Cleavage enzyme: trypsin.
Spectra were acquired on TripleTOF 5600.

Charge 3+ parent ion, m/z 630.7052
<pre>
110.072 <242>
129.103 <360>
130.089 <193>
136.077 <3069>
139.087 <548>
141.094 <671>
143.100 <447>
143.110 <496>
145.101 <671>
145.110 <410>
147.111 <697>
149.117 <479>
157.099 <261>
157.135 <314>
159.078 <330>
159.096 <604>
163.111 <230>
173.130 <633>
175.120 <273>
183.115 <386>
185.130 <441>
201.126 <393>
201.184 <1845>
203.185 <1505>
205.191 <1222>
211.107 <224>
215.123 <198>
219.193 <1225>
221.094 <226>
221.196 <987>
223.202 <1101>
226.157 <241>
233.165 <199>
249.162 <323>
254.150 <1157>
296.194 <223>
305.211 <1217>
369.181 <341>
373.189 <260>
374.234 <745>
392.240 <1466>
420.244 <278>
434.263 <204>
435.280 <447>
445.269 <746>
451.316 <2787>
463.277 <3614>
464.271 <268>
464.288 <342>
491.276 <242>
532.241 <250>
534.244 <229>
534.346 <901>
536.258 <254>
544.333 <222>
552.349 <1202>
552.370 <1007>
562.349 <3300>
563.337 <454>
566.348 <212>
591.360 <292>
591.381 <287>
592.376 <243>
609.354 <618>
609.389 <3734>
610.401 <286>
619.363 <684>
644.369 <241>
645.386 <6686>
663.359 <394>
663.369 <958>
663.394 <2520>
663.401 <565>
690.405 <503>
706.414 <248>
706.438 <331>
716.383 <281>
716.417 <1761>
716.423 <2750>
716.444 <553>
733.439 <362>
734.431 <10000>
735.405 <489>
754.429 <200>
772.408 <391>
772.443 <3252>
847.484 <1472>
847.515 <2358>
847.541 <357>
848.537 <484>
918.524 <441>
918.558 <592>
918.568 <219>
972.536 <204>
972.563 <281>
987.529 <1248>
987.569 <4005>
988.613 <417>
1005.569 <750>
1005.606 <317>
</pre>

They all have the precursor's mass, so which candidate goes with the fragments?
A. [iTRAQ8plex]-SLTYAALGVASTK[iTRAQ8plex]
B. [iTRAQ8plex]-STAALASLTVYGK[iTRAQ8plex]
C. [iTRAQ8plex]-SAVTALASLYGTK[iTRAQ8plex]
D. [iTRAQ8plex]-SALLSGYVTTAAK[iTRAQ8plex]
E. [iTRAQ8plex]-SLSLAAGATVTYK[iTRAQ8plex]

Best fit: C
b and y ion matches: 3 for A, 2 for B, 13 for C, 3 for D and 3 for E.

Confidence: 99%
Marked peaks:
m/z 136.077: Y immonium
m/z 185.130: int AL
m/z 296.194: y3-H2O 2+
m/z 305.211: cleaved tag
m/z 392.240: b1
m/z 434.263: y5-H2O 2+
m/z 435.280: a2
m/z 445.269: b2-H2O
m/z 451.316: y1
m/z 463.277: b2
m/z 534.346: a3
m/z 544.333: b3-H2O
m/z 552.370: y2
m/z 562.349: b3
m/z 591.381: y3-H2O
m/z 609.389: y3
m/z 645.386: b4-H2O
m/z 663.401: b4
m/z 706.438: a5
m/z 716.423: b5-H2O
m/z 734.431: b5
m/z 754.429: y4-H2O
m/z 772.443: y4
m/z 847.515: b6
m/z 918.558: b7
m/z 972.563: y6
m/z 987.569: b8-H2O
m/z 1005.606: b8